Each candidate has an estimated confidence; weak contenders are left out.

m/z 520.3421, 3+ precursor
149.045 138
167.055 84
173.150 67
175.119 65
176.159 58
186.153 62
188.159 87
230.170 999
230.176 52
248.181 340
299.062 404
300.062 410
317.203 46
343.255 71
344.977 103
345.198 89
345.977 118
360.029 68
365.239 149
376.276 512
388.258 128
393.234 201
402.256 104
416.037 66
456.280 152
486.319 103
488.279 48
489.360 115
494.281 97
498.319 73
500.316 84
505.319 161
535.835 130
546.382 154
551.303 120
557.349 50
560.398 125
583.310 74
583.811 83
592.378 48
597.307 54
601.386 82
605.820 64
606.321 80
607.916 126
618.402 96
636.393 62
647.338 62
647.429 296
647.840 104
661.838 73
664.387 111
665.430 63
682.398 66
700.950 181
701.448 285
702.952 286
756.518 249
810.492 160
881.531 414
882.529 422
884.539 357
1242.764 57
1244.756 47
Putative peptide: [+229.1629]-DTK[+229.1629]PVALK[+229.1629]
Assignment confidence: high
Mods: a TMT 6/10/11-plex tag on the N-terminus, a TMT 6/10/11-plex tag on K3 and a TMT 6/10/11-plex tag on K8; Calculated mass: 1558.0063 Da; Share of listed intensity explained: 27%; Organism: Rattus norvegicus; Measured neutral mass: 1558.004 Da
Fragment assignments: 376.28 is y1; 489.36 is y2; 560.40 is y3; 756.52 is y5; 607.92 is y7++; 345.20 is b1; 402.26 is b3++; 500.32 is b5++; 535.84 is b6++; 592.38 is b7++; 317.20 is a1; 230.17 is whole tag

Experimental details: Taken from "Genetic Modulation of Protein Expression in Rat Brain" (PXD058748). Source organism: Rattus norvegicus. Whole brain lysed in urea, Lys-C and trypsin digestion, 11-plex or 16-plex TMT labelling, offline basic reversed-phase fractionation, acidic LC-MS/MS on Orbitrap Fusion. Conditions of this sample: material: whole brain. Digestion of the proteins employed trypsin. For these measurements the instrument was Orbitrap Fusion and fragmentation was done by HCD.